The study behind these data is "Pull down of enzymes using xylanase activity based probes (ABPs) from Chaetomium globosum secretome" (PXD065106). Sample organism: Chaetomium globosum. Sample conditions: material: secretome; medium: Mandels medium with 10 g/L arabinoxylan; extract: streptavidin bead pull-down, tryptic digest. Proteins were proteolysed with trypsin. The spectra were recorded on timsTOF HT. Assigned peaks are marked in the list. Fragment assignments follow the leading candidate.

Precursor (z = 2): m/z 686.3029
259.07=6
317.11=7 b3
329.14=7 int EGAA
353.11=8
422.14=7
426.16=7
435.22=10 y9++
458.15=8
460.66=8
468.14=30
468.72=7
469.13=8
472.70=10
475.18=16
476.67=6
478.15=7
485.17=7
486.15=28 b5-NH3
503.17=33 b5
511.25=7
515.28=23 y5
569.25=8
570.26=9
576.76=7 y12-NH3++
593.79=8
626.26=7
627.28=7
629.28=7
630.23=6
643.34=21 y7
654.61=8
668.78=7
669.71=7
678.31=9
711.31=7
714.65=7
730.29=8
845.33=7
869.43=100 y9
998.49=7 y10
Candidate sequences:
  SDNGEPEGAAEAPK | 80%
  something else | 20%